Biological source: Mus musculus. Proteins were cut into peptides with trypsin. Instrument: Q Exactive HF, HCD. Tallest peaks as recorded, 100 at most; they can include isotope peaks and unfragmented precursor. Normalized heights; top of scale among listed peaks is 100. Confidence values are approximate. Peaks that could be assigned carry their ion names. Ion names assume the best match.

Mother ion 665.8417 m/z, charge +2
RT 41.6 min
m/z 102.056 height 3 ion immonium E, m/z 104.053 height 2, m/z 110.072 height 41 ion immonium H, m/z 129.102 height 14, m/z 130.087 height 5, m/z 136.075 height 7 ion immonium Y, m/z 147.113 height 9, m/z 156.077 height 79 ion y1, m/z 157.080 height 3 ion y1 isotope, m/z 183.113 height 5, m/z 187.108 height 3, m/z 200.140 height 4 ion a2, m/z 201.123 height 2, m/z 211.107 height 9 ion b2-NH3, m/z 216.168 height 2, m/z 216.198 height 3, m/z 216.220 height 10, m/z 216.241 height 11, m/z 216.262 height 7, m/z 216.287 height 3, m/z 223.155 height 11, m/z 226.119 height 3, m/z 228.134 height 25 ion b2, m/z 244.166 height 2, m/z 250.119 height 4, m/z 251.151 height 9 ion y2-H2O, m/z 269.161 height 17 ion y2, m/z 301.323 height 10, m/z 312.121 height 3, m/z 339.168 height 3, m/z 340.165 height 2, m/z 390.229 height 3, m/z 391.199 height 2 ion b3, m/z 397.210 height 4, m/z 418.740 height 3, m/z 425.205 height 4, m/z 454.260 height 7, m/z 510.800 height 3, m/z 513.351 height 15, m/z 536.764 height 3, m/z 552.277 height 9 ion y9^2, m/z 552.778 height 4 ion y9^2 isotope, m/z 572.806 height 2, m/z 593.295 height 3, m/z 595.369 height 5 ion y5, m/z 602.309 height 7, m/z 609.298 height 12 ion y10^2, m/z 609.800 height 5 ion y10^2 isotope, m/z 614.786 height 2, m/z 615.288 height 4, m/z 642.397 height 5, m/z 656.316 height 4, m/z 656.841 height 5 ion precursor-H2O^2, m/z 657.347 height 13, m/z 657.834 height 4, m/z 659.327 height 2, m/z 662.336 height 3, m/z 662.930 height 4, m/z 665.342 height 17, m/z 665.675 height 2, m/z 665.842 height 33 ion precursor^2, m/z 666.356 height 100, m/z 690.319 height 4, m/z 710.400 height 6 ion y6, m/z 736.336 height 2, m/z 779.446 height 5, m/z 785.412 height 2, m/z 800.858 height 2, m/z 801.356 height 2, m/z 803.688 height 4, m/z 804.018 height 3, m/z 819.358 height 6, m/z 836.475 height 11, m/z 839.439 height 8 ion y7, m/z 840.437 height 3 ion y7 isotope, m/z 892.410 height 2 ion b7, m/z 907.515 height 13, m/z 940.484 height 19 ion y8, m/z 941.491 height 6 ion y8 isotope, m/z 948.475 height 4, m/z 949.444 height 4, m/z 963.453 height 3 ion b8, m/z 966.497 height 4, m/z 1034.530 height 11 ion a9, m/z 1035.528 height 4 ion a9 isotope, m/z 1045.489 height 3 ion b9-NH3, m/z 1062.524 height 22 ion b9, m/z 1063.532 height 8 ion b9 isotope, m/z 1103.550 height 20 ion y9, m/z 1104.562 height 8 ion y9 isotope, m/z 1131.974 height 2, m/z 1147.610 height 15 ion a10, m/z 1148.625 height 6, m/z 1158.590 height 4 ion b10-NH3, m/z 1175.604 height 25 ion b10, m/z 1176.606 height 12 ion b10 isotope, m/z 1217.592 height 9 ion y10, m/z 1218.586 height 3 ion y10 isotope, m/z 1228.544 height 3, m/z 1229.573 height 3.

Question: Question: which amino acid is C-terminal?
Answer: Histidine, H.

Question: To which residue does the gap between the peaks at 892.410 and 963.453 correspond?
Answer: The match is alanine (A): gap 71.043, residue mass 71.037.

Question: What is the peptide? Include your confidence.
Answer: INYTEDRAVLH
Match probability: 0.99
Alternative assignments: none found

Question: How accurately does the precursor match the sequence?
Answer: Theory gives m/z 665.8411; the error is then +0.9 ppm.

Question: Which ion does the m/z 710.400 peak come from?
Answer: The m/z 710.400 peak is y6, meaning the last 6 residues (DRAVLH), charge 1+.